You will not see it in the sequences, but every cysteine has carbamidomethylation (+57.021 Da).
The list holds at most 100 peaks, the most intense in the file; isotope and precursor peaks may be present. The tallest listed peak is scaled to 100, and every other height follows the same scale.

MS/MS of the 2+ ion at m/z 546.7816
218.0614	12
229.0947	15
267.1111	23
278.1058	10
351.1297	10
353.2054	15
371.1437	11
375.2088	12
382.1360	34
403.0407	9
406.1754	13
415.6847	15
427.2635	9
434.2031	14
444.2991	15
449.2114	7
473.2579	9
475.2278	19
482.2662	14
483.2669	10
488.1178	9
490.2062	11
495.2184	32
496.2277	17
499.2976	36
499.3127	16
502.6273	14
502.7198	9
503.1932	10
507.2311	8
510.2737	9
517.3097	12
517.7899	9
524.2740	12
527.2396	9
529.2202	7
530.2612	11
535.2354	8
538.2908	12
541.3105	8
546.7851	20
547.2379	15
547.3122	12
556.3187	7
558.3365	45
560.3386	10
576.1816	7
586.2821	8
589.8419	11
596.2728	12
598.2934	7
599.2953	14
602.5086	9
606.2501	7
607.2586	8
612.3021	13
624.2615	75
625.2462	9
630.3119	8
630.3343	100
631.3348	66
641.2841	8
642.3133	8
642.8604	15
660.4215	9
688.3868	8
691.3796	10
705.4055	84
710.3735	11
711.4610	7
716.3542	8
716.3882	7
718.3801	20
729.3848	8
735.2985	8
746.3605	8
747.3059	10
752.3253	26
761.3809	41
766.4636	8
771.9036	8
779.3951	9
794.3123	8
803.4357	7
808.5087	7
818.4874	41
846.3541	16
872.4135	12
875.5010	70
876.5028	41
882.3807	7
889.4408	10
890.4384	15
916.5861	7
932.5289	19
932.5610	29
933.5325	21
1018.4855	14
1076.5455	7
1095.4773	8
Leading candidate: CGGLFNLGVR
Assignment confidence: 90%
Other contenders: none in contention
Mods: only the fixed ones; Molecular formula: C47H77N15O13S; Calculated mass: 1091.5546 Da; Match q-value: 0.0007; Stretches of unproven order: L7-R10
Identified fragments: y_4+ (444.2991), y_5+ (558.3365), y_6+ (705.4055), y_6++ (353.2054), y_7+ (818.4874), y_8+ (875.5010), y_9+ (932.5289), b_2+ (218.0614), b_5+ (535.2354), y_4-NH3+ (427.2635), y_5-NH3+ (541.3105), y_6-NH3+ (688.3868), prec++ (546.7851), y_8+ isotope (876.5028), y_9+ isotope (933.5325)

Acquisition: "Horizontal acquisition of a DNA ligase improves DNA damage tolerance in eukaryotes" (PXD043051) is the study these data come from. Origin (species): Adineta vaga. The sample: material: whole animal soluble protein extract. The proteins underwent trypsin digestion. Tandem mass spectra were obtained on timsTOF Pro.